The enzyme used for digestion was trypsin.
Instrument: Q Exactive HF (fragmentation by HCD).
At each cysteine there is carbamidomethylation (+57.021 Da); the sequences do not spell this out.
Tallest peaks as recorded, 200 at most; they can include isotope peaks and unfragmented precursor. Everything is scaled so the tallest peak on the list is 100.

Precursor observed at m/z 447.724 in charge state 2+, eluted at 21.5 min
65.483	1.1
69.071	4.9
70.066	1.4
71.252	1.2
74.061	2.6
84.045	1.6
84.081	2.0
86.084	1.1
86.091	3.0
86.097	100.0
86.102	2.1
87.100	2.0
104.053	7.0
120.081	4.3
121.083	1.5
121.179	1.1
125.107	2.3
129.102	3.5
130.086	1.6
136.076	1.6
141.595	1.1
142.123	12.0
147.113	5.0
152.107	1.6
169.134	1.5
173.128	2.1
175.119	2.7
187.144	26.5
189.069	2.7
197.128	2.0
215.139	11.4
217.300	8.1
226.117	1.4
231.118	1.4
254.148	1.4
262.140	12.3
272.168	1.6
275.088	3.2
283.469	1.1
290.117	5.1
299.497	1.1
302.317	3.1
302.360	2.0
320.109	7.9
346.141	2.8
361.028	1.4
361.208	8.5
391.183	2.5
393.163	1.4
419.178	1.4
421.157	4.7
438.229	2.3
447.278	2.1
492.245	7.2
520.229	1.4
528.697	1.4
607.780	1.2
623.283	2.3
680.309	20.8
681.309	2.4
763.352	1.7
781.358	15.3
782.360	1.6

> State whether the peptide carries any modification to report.
Nope.

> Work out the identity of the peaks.
147.113  y1
262.140  y2
361.208  y3
492.245  y4
623.283  y5
680.309  y6
781.358  y7
391.183  y7++
215.139  b2
129.102  y1-H2O
130.086  y1-NH3
763.352  y7-H2O
197.128  b2-H2O
254.148  b3-H2O
187.144  a2
189.069  int GM
231.118  int MV
290.117  int TGM
320.109  int GMM
346.141  int MVD
419.178  int GMMV
421.157  int TGMM
74.061  T immonium
84.081  K-NH3 immonium
86.097  L/I immonium
104.053  M immonium
87.100  L/I immonium M+1
681.309  y6 M+1
782.360  y7 M+1

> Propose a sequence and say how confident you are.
{"ITGMMVDK": 0.99}

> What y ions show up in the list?
y1, y2, y3, y4, y5, y6 and y7.

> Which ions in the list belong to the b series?
b2.

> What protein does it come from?
Putative annexin repeat protein (QR46_3708, A0A132NQN7), residues 266 to 273 (other genes whose proteins hold it: 1).